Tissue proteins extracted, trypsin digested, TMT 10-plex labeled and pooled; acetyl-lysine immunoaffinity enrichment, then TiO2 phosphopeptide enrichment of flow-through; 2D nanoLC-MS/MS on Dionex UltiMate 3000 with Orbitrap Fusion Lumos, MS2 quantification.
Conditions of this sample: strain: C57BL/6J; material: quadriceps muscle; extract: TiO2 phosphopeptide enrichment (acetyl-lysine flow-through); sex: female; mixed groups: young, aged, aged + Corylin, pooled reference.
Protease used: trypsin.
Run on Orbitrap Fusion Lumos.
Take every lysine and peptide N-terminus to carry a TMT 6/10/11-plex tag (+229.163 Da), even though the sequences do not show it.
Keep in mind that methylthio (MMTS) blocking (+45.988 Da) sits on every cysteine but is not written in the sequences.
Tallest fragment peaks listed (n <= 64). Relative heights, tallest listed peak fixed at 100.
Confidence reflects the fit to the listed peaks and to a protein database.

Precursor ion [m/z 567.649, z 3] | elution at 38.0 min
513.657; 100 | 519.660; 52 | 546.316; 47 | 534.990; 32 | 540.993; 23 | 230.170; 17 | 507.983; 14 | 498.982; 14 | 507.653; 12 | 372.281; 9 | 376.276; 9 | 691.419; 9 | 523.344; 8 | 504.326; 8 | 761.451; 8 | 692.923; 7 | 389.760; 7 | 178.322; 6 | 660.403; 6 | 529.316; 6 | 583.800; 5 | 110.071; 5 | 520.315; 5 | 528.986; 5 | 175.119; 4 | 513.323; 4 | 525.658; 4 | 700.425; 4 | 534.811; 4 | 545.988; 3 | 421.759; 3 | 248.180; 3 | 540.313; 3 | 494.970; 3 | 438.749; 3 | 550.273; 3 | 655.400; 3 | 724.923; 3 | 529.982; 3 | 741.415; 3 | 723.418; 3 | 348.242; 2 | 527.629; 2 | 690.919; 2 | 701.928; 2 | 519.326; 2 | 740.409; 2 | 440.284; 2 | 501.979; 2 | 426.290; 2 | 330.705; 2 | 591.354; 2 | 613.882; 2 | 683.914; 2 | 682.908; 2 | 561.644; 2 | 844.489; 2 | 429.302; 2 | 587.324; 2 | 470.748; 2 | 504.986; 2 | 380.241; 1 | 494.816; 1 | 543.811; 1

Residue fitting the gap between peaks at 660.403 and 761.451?
Gap 101.048: threonine (T), residue mass 101.048.

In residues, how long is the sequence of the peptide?
Residues: 9.

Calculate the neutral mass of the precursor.
From (m/z − 1.00728) × 3 we get 1699.925 Da.

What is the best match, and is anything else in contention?
M[Oxidation]IIRT[Phospho]THFK
Reliability: 98%
Runners-up: nothing close

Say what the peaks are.
376.276 [y1], 523.344 [y2], 660.403 [y3], 330.705 [y3 2+], 761.451 [y4], 380.241 [b4 2+], 470.748 [b5 2+], 844.489 [y5-H3PO4], 613.882 [y8-H3PO4 2+], 426.290 [b2-CH4SO], 421.759 [b5-H3PO4 2+], 534.990 [parent-H3PO4 3+], 546.316 [parent-CH4SO 3+], 561.644 [parent-H2O 3+], 110.071 [immonium H], 230.170 [cleaved tag]